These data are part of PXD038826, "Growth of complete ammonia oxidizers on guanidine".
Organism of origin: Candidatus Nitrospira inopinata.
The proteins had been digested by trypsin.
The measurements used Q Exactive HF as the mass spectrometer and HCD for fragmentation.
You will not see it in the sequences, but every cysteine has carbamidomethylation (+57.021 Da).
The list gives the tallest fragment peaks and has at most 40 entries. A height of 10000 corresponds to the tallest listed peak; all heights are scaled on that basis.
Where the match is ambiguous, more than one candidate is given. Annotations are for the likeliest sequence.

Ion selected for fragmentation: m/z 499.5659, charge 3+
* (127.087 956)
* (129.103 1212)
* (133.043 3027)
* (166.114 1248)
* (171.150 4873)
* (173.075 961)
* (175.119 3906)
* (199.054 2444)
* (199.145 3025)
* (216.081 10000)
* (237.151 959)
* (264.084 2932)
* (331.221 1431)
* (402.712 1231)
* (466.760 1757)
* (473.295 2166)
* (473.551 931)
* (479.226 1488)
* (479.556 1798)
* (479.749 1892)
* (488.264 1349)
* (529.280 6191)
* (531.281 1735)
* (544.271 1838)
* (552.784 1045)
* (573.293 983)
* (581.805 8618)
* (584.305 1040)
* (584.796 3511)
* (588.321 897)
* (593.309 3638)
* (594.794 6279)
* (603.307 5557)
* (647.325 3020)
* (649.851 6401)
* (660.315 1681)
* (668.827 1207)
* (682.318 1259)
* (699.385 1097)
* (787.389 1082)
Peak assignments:
ion	m/z
y(1) +R	175.119
y(2) +R	331.221
y(2)^2+	166.114
y(6)^2+	402.712
y(7)^2+ +K(+43.01)	488.264
y(8)^2+ +E	552.784
y(9)^2+ +T	603.307
y(10)^2+ +M	668.827
y(6)-NH3	787.389
y(7)-NH3^2+	479.749
y(8)-NH3^2+	544.271
y(9)-NH3^2+	594.794
y(10)-NH3^2+	660.315
a(1)	133.043
a(2)	264.084
Proposed sequence: CMTEK(+43.01)CAIERR
Match confidence: 60%
Could also be: (+43.01)-CMTEKCAIERR - 30%
Protein match: Small ribosomal subunit protein uS4 (rpsD, A0A0S4KTV4)
Protein positions: 26-36
Organism: Candidatus Nitrospira